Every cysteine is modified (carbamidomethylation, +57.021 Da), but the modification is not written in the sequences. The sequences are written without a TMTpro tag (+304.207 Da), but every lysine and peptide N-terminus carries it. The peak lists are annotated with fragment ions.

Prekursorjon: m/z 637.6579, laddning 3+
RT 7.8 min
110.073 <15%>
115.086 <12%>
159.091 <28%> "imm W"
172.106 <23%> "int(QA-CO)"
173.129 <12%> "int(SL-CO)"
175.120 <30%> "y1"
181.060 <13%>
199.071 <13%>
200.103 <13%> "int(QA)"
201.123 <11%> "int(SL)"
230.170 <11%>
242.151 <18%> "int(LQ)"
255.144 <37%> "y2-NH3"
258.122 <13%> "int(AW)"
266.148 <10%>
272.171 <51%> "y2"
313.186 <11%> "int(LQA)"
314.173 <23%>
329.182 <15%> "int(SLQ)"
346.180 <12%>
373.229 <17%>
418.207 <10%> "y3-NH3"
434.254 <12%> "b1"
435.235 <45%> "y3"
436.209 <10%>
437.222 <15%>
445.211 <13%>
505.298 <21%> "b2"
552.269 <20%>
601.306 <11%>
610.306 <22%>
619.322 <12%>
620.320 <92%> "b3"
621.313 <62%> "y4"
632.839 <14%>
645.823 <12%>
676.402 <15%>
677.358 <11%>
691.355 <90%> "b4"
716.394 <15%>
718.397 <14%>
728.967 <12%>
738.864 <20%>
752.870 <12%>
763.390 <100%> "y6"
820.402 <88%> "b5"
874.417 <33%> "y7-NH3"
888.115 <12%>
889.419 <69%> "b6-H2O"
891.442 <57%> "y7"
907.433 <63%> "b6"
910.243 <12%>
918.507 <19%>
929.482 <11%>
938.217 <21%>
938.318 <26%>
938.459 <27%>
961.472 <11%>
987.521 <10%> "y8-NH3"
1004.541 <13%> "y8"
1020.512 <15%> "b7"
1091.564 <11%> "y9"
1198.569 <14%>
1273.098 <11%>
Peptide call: EADAESLQAAWYPR, probability 0.99
Mods: only the fixed ones
Matched intensity: 67%
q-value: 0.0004
From protein: 8-oxo-dGDP phosphatase NUDT18 (NUDT18, Q6ZVK8)
Location: 134-147
Observed mass: 1909.952 Da
Residues the ladder does not order: none

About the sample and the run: This one is from Homo sapiens. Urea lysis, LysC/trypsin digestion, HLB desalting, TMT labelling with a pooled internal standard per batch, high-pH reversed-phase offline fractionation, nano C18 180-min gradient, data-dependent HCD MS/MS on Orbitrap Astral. Recorded for this sample: run type: fraction series; material: spinal cord tissue; extract: high-pH reversed-phase peptide fraction; fraction: 58. The sample was digested using trypsin. The measurements used Orbitrap Astral as the mass spectrometer and HCD for fragmentation.